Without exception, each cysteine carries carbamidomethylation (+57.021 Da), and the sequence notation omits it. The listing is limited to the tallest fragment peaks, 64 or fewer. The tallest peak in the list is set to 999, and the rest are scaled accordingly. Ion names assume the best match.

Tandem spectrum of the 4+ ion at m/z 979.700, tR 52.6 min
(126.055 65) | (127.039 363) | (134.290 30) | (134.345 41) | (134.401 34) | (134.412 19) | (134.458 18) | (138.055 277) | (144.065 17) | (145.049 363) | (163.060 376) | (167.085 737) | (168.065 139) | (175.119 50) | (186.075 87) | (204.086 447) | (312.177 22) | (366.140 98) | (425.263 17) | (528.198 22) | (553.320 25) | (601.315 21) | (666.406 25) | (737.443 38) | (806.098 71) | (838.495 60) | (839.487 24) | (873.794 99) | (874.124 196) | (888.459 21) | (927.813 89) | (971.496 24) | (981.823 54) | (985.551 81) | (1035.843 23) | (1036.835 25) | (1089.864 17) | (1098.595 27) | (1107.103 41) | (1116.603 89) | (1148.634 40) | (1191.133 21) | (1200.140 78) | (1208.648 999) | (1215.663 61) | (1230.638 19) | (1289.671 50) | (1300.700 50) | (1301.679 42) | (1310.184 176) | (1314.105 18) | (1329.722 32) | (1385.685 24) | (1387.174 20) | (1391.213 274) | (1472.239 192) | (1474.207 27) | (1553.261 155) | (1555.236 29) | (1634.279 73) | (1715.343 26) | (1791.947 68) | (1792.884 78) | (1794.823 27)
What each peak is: 175.119 -> y1, 312.177 -> y2, 425.263 -> y3, 553.320 -> y4, 666.406 -> y5, 737.443 -> y6, 838.495 -> y7, 985.551 -> y8, 1116.603 -> y9, 1215.663 -> y10, 1791.947 -> y15, 1098.595 -> y9-H2O, 138.055 -> ox HexNAc fragment, 144.065 -> ox HexNAc fragment, 168.065 -> ox HexNAc-2H2O, 186.075 -> ox HexNAc-H2O, 204.086 -> ox HexNAc, 366.140 -> ox HexHexNAc, 528.198 -> ox Hex2HexNAc, 806.098 -> Y1 3+, 873.794 -> Y2 3+, 927.813 -> Y3 3+, 981.823 -> Y4 3+, 1035.843 -> Y5 3+, 1107.103 -> Y0 2+, 1208.648 -> Y1 2+, 1310.184 -> Y2 2+, 1391.213 -> Y3 2+, 1472.239 -> Y4 2+, 1553.261 -> Y5 2+, 874.124 -> Y2 3+ iso1
First choice: APPRN[Glycan:HexNAc2Hex8]YSVIVMFTALQLHR 90%
Modified residues: an N-glycan of composition HexNAc2Hex8 on N5; Calculated monoisotopic mass: 3914.7753 Da; From protein: Dolichyl-diphosphooligosaccharide--protein glycosyltransferase subunit MAGT1 (MAGT1, Q9H0U3); Location: 67-85; Protein's organism: Homo sapiens

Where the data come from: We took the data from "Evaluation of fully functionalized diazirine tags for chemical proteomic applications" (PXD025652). The biological material was derived from Homo sapiens. The proteins had been digested by trypsin. Instrument = Orbitrap Fusion Lumos; fragmentation = HCD.